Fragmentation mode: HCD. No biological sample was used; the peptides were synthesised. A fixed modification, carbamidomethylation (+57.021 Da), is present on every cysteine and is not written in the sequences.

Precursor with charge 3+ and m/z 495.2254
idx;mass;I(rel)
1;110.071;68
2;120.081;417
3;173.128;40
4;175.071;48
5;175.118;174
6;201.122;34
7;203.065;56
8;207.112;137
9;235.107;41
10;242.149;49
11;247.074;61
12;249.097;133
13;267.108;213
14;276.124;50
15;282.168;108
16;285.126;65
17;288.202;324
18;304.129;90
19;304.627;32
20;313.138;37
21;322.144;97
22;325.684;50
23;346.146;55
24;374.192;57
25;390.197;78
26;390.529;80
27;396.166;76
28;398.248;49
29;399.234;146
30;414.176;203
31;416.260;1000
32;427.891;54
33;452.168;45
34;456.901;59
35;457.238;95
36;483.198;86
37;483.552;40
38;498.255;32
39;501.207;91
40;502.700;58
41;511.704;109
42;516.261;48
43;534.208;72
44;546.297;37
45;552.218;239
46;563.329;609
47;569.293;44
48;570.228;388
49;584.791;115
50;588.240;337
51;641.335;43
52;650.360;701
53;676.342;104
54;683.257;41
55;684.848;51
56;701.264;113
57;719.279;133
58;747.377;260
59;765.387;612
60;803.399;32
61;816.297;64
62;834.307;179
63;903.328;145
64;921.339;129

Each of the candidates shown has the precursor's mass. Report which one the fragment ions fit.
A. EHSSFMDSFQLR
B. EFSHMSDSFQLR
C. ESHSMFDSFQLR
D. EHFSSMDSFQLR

Result: D, EHFSSMDSFQLR. Matches among the b and y ions: 13 for A, 12 for B, 11 for C and 15 for D.

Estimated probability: 99%
Peak assignments:
416.26 → y3
650.36 → y5
765.39 → y6
563.33 → y4
120.08 → imm(F)
570.23 → b5-H2O
588.24 → b5
288.20 → y2
747.38 → y6-H2O
267.11 → b2
414.18 → b3
834.31 → b7
175.12 → y1
399.23 → y3-NH3
903.33 → b8-H2O
207.11 → internal-FS-CO
719.28 → b6
249.10 → b2-H2O
921.34 → b8
701.26 → b6-H2O
282.17 → y4²⁺
501.21 → b4
483.20 → b4-H2O
396.17 → b3-H2O
110.07 → imm(H)
816.30 → b7-H2O
247.07 → internal-MD
374.19 → y6-H2O²⁺
203.07 → internal-DS
325.68 → y5²⁺
398.25 → y3-H2O
242.15 → internal-QL
175.07 → internal-SS
452.17 → b8-H2O²⁺
235.11 → internal-FS
546.30 → y4-NH3